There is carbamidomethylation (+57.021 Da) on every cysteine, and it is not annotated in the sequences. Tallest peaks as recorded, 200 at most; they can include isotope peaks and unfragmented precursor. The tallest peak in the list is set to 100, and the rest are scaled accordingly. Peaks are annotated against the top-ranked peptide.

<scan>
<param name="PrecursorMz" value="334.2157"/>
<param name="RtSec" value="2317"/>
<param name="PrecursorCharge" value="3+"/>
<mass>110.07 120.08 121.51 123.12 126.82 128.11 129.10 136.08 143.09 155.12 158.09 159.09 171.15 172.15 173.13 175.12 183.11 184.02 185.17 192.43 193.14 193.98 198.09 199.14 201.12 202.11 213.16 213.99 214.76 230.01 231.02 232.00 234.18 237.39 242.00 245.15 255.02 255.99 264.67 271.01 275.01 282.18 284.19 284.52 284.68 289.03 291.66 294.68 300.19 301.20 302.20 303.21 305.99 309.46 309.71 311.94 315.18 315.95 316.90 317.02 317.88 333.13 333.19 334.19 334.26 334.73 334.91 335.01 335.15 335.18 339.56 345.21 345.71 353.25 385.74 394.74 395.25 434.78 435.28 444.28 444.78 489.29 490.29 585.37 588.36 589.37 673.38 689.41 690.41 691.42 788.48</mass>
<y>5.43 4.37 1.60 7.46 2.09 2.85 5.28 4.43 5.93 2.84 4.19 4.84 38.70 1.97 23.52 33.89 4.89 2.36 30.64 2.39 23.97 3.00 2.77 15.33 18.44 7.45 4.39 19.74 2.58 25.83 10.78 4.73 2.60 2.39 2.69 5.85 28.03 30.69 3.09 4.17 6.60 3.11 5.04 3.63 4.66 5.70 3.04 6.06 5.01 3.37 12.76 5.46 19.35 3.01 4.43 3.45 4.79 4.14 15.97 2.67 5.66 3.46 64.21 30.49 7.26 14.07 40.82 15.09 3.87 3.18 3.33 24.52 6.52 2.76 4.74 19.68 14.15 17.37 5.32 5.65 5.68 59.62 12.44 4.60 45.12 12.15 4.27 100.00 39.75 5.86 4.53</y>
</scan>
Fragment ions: 158.09: y1-NH3, 159.09: W immonium, 171.15: internal-VV-CO, 172.15: internal-VV-CO isotope, 173.13: internal-VT-CO, 175.12: y1, 183.11: internal-VT-H2O, 185.17: a2, 199.14: internal-VV, 201.12: internal-VT, 213.16: b2, 245.15: y3^2, 282.18: internal-VVT-H2O, 294.68: y4^2, 300.19: internal-VVT, 303.21: y2, 345.21: y5^2, 345.71: y5^2 isotope, 385.74: y6-H2O^2, 394.74: y6^2, 395.25: y6^2 isotope, 435.28: y7-H2O^2, 444.28: y7^2, 444.78: y7^2 isotope, 489.29: y3, 490.29: y3 isotope, 588.36: y4, 589.37: y4 isotope, 689.41: y5, 690.41: y5 isotope, 691.42: y5 2nd isotope, 788.48: y6
Best candidate: IVVTVWKR (0.99)
Modifications: none
Chemical formula: C48H81N13O10
Calculated monoisotopic mass: 999.6229 Da
Precursor mass error: +2.3 ppm
Matched intensity: 51%
Cleavages seen: 7 of 7
Taxon: Homo sapiens
Precursor neutral mass: 999.625 Da
Residues the ladder does not order: none

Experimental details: The biological material was derived from Homo sapiens. Proteins were digested with trypsin. Frag. method: HCD.